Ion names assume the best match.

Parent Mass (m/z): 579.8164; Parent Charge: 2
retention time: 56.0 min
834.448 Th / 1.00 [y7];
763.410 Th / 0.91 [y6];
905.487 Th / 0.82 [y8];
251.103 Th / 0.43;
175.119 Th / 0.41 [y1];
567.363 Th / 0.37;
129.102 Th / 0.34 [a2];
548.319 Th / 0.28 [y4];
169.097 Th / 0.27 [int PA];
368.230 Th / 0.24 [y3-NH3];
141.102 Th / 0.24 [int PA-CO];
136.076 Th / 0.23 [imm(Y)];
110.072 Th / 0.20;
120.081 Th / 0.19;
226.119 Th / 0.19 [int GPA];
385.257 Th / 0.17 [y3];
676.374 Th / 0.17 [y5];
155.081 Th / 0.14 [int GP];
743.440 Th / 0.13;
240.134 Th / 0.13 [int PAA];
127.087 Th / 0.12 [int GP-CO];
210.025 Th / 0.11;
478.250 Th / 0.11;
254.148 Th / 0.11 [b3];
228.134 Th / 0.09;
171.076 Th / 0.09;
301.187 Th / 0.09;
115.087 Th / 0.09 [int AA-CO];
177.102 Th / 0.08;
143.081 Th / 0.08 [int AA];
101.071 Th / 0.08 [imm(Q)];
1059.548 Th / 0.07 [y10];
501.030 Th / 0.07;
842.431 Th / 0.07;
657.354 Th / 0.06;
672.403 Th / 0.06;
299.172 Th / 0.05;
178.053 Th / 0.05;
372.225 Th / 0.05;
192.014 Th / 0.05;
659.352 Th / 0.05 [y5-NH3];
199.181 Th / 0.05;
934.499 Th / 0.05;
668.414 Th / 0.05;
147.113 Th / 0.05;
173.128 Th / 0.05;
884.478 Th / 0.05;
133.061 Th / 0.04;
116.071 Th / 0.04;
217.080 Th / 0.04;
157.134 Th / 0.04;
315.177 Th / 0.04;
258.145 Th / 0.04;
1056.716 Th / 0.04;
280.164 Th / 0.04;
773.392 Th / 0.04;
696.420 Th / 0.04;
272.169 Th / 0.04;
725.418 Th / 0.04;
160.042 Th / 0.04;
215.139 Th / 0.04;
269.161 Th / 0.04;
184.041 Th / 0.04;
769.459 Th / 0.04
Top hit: VGPAASQYPLR
Assignment confidence: very strong
Calculated mass: 1157.6193 Da; Error: -0.9 ppm; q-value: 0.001; Neutral mass: 1157.618 Da; Peptide ends: one end was not made by the enzyme; Order not shown by the fragments: G2-P3, P9-L10

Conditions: The peptides come from proteins digested with trypsin. The instrument used was Q Exactive HF.